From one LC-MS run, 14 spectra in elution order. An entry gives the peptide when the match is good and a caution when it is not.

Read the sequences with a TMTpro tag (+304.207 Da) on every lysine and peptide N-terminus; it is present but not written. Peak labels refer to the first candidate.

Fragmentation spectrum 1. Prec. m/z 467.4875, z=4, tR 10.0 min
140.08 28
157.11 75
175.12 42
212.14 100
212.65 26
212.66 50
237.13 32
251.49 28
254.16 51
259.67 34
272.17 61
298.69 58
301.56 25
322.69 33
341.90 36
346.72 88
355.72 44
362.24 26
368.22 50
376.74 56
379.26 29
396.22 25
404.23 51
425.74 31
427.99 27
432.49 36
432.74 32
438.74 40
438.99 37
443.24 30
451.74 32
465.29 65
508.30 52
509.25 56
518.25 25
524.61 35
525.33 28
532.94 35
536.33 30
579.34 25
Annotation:
157.11,y1-H2O+
175.12,y1+
251.49,y6+++
254.16,y2-H2O+
259.67,b2++
272.17,y2+
298.69,y5++
322.69,b4-H3PO4++
362.24,b1+
368.22,y6-NH3++
376.74,y6++
425.74,y7-NH3++
451.74,b6-H3PO4++
508.30,y4-NH3+
509.25,b7-H3PO4++
525.33,y4+
579.34,y5-NH3+
Top hit: GRGS(ph)EEDRAPRPR (confidence 99%)
Calculated mass: 1865.9182 Da
Observed mass: 1865.921 Da

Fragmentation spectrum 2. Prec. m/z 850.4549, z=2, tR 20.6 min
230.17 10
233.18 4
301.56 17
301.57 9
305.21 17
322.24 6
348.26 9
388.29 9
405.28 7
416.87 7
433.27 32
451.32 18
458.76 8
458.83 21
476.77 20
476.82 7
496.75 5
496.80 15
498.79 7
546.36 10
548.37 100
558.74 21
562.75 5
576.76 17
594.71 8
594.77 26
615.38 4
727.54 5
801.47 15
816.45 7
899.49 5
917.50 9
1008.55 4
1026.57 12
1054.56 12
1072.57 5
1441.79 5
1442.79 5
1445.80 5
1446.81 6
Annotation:
305.21,intact tag
405.28,a1+
433.27,b1+
451.32,y1+
546.36,b2+
548.37,y2+
615.38,b3-H3PO4+
801.47,precursor-H3PO4++
816.45,b5-H3PO4+
917.50,b6-H3PO4+
1054.56,b7-H3PO4+
Top hit: QLS(ph)SNTHPK (confidence 70%) / QLSS(ph)NTHPK (confidence 25%) / QLSSNT(ph)HPK (confidence 5%)
Positional isomers that this scan does not fully resolve.
Observed mass: 1698.895 Da

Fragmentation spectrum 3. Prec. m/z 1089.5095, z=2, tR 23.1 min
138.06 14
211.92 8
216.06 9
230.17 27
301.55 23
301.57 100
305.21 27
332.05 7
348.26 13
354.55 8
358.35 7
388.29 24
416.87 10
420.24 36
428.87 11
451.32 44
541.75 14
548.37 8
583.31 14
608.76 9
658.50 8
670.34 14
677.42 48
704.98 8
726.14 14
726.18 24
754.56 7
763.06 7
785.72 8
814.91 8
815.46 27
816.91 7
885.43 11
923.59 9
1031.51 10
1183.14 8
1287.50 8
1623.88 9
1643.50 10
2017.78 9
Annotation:
305.21,intact tag
420.24,b1+
451.32,y1+
583.31,b2+
670.34,b3+
677.42,y3+
885.43,b5+
Top hit: DYSSQSSTSSS(ph)PEK (confidence 50%) / DYSSQSS(ph)TSSSPEK (confidence 10%) / DYSSQS(ph)STSSSPEK (confidence 10%) / DYSSQSSTS(ph)SSPEK (confidence 10%)
Positional isomers that this scan does not fully resolve.
Observed mass: 2177.004 Da

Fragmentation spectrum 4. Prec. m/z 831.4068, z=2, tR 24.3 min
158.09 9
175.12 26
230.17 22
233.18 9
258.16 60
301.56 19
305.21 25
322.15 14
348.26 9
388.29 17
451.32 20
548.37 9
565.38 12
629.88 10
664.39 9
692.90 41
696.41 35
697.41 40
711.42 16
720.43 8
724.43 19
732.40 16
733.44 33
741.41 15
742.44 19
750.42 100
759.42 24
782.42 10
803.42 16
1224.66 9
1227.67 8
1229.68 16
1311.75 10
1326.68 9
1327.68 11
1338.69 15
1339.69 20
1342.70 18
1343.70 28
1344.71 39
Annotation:
305.21,intact tag
451.32,y1+
732.40,b4-H2O+
750.42,b4+
782.42,precursor-H3PO4++
Top hit: SRSDT(ph)S(ph)LK (confidence 50%) / S(ph)RSDTS(ph)LK (confidence 10%) / S(ph)RSDT(ph)SLK (confidence 5%) / SRS(ph)DTS(ph)LK (confidence 5%)
Positional isomers that this scan does not fully resolve.
Observed mass: 1660.799 Da

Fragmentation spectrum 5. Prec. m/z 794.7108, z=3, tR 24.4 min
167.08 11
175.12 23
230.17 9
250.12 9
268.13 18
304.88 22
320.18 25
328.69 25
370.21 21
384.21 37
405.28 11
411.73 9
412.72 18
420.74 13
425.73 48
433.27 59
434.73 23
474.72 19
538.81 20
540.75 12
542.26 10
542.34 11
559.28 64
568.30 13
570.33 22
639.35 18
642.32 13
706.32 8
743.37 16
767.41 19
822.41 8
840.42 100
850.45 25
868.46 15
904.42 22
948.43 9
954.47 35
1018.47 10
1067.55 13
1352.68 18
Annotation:
175.12,y1+
320.18,b3-H3PO4++
384.21,b4-H3PO4++
405.28,a1+
433.27,b1+
434.73,b5-H3PO4++
474.72,b5-H2O++
542.26,y5-NH3+
542.34,a2+
559.28,y5+
570.33,b2+
639.35,b3-H3PO4+
642.32,y6-CH4SO+
706.32,y6+
743.37,y7-CH4SO+
767.41,b4-H3PO4+
840.42,y8-CH4SO+
868.46,b5-H3PO4+
904.42,y8+
948.43,b5-H2O+
954.47,y9-CH4SO+
1018.47,y9+
1067.55,y10-CH4SO+
1352.68,y13-CH4SO+
Top hit: QHS(ph)QTPSTLNPTM(ox)PASER (confidence 99%)
Calculated mass: 2381.1007 Da
Observed mass: 2381.111 Da

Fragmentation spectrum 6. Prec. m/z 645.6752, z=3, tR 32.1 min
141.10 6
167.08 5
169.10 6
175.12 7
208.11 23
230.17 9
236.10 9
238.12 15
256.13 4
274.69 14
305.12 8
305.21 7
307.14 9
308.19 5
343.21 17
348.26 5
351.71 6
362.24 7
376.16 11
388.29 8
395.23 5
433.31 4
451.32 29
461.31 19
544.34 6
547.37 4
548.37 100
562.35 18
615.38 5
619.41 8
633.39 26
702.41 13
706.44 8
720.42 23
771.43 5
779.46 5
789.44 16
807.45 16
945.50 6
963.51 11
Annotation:
141.10,PA-CO internal
169.10,PA internal
238.12,PAS-H2O internal
256.13,PAS internal
274.69,y2++
305.21,intact tag
362.24,b1+
433.31,a2+
451.32,y1+
461.31,b2+
544.34,b3-H2O+
548.37,y2+
562.35,b3+
615.38,b4-H2O+
619.41,y3+
633.39,b4+
702.41,b5-H2O+
706.44,y4+
720.42,b5+
779.46,a6+
789.44,b6-H2O+
807.45,b6+
963.51,b8-H3PO4+
Top hit: GVTASSSS(ph)PASAPK (confidence 85%) / GVTASSS(ph)SPASAPK (confidence 10%)
Positional isomers that this scan does not fully resolve.
Calculated mass: 1934.0007 Da
Observed mass: 1934.004 Da

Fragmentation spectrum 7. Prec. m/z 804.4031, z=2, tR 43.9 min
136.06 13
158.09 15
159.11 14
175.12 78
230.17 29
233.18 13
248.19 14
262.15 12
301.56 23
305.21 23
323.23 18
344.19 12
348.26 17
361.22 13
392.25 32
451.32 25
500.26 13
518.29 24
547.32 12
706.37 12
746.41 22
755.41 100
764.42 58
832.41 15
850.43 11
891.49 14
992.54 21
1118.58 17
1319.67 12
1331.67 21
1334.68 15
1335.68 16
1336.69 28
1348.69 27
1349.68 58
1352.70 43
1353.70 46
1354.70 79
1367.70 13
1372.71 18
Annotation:
158.09,y1-NH3+
175.12,y1+
305.21,intact tag
344.19,y3-NH3+
361.22,y3+
392.25,b1+
518.29,b3-H3PO4+
547.32,y5+
755.41,precursor-H3PO4++
850.43,b7-H3PO4+
891.49,y9+
992.54,y10+
1118.58,y12-H3PO4+
Top hit: SGS(ph)TGSSLSVSVR (confidence 98%)
Calculated mass: 1606.7888 Da
Observed mass: 1606.792 Da

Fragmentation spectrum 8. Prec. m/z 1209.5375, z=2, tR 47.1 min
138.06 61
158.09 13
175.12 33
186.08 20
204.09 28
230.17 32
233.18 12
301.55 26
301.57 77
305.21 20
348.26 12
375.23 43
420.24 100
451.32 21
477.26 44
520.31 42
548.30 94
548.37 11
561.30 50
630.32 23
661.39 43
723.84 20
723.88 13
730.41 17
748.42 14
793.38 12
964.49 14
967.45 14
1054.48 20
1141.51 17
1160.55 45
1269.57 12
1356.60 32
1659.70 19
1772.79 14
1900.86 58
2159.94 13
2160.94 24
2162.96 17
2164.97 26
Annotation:
158.09,y1-NH3+
175.12,y1+
305.21,intact tag
375.23,y3+
420.24,b1+
477.26,b2+
520.31,a3+
548.30,b3+
561.30,y5+
630.32,y6-H3PO4+
661.39,b4+
730.41,b5-H2O+
748.42,b5+
793.38,y7-H3PO4+
964.49,b7+
967.45,y9-H3PO4+
1054.48,y10-H3PO4+
1141.51,y11-H3PO4+
1160.55,precursor-H3PO4++
1269.57,y13-H3PO4+
1356.60,y14-H3PO4+
1659.70,y17-H3PO4+
1772.79,y18-H3PO4+
1900.86,y20-H3PO4+
Top hit: DGALSSESGASSSSYS(ph)GESLR (confidence 98%)
Calculated mass: 2417.0556 Da
Observed mass: 2417.060 Da

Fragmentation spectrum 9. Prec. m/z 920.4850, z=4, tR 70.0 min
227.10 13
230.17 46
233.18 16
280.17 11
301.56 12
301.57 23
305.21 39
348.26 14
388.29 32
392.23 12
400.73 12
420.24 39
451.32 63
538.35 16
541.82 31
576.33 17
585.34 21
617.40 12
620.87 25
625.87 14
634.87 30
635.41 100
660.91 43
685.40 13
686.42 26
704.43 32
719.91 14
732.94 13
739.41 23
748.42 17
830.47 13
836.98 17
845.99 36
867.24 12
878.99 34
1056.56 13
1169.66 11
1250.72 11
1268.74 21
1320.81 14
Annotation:
227.10,PE internal
305.21,intact tag
420.24,b1+
451.32,y1+
538.35,y2+
541.82,b4++
576.33,b5-H2O++
585.34,b5++
617.40,y3-H2O+
625.87,b6-H2O++
634.87,b6++
635.41,y3+
660.91,y7-H3PO4++
685.40,b7++
704.43,y4-H3PO4+
719.91,b8-H3PO4++
732.94,y9-H3PO4++
748.42,b9-H3PO4++
845.99,y11-H3PO4++
1169.66,b5+
1250.72,b6-H2O+
1268.74,b6+
1320.81,y7-H3PO4+
Top hit: DKTESVTS(ph)GPLSPEGSPSKS(ph)PSK (confidence 80%) / DKTESVTSGPLS(ph)PEGSPSKS(ph)PSK (confidence 10%)
Positional isomers that this scan does not fully resolve.
Observed mass: 3677.911 Da

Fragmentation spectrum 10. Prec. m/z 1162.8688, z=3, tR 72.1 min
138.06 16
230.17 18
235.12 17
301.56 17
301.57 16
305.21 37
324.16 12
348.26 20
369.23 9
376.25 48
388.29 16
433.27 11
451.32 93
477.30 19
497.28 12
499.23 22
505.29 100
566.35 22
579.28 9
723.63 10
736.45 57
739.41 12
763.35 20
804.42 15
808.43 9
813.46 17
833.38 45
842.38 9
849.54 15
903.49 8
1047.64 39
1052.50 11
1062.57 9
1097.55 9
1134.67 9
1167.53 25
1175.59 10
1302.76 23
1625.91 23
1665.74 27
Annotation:
235.12,PH internal
305.21,intact tag
324.16,PPE internal
348.26,a1+
376.25,b1+
451.32,y1+
477.30,a2+
505.29,b2+
566.35,y2+
579.28,PPEPAS internal
736.45,y4+
739.41,b4+
763.35,b11-H3PO4++
808.43,b5-H3PO4+
813.46,y13++
849.54,y5+
1047.64,y7+
1052.50,b7-H3PO4+
1062.57,y18-H3PO4++
1134.67,y8+
1167.53,b8-H3PO4+
1302.76,y10+
1625.91,y13+
Top hit: AEPHS(ph)EDDSRDAS(ph)PPEPASPTIGLDK (confidence 98%)
Calculated mass: 3485.5886 Da
Observed mass: 3485.585 Da

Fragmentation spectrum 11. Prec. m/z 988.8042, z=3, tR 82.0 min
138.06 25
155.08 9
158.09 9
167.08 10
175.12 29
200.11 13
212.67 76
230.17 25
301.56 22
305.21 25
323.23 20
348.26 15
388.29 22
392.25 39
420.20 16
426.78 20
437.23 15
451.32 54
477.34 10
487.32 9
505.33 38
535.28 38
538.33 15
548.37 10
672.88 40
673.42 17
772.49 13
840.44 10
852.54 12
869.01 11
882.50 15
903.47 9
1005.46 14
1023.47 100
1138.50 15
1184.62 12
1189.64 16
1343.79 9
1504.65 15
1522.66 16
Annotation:
155.08,PG internal
158.09,y1-NH3+
175.12,y1+
305.21,intact tag
392.25,b1+
477.34,a2+
487.32,b2-H2O+
505.33,b2+
535.28,y5+
538.33,b7++
672.88,b10++
673.42,b4+
772.49,b5+
1005.46,y10-H2O+
1023.47,y10+
1138.50,y11+
1522.66,y15-H3PO4+
Top hit: SLPAVFRPGDSS(ph)VEDGQSSEATTSR (confidence 50%) / SLPAVFRPGDS(ph)SVEDGQSSEATTSR (confidence 40%)
Positional isomers that this scan does not fully resolve.
Observed mass: 2963.391 Da

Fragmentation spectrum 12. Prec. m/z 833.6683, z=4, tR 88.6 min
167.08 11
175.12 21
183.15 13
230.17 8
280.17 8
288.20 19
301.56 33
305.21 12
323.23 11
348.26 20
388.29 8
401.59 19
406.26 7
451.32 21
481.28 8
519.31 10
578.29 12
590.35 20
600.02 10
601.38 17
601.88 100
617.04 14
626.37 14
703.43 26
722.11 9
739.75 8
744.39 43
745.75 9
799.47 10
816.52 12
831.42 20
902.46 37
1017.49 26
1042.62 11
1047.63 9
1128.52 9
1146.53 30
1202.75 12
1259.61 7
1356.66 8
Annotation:
175.12,y1+
288.20,y2+
305.21,intact tag
406.26,a1+
601.88,b5-H3PO4++
744.39,y6+
799.47,b9-H3PO4++
831.42,y7+
902.46,y8+
1017.49,y9+
1128.52,y10-H2O+
1146.53,y10+
1202.75,b5-H3PO4+
1259.61,y11+
1356.66,y12+
Top hit: ERPKT(ph)PPSNLS(ph)PIEDASPTEELR (confidence 95%)
Calculated mass: 3330.6395 Da
Observed mass: 3330.644 Da

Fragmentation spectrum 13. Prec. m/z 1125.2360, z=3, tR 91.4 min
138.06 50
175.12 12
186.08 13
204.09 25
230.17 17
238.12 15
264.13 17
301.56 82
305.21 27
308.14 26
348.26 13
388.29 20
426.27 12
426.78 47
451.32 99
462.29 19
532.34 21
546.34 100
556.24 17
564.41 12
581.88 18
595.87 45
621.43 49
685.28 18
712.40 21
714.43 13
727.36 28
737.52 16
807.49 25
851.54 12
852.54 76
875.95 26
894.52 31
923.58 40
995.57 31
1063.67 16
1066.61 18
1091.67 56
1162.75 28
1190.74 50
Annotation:
305.21,intact tag
426.78,b2++
451.32,y1+
462.29,b3++
546.34,b5++
564.41,y2+
595.87,b6++
621.43,y3+
714.43,b9-H3PO4++
737.52,b1+
807.49,y5+
852.54,b2+
875.95,y14-H3PO4++
894.52,y6+
923.58,b3+
995.57,y7+
1063.67,a5+
1066.61,y8+
1091.67,b5+
1162.75,a6+
1190.74,b6+
Top hit: KDAPAVPS(ph)APPS(ph)YEEATSGEGLK (confidence 80%) / KDAPAVPS(ph)APPSY(ph)EEATSGEGLK (confidence 15%)
Positional isomers that this scan does not fully resolve.
Observed mass: 3372.686 Da

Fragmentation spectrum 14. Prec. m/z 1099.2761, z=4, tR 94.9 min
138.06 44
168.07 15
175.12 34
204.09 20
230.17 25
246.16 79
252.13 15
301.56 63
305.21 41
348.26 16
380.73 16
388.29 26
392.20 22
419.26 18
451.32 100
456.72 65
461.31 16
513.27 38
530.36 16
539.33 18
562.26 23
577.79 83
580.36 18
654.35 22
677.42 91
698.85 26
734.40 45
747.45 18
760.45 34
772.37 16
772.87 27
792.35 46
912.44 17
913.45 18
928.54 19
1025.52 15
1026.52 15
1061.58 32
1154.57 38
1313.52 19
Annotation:
175.12,y1+
246.16,y2+
305.21,intact tag
419.26,b1+
562.26,y5+
734.40,b4+
747.45,b8++
792.35,y7+
928.54,b6-H2O+
1061.58,b7+
1313.52,y12+
Top hit: NTVDIVDKPENS(ph)PQRNELETLGYGEDTESNDAR (confidence 70%) / NTVDIVDKPENSPQRNELET(ph)LGYGEDTESNDAR (confidence 10%) / NTVDIVDKPENSPQRNELETLGY(ph)GEDTESNDAR (confidence 5%)
Positional isomers that this scan does not fully resolve.
Observed mass: 4393.075 Da

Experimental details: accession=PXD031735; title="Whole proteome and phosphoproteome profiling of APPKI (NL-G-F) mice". In terms of species, the sample is from Mus musculus. Recorded for this sample: material: brain. Proteolytic enzyme: trypsin. The mass spectrometer used was Q Exactive HF, with HCD as the fragmentation method.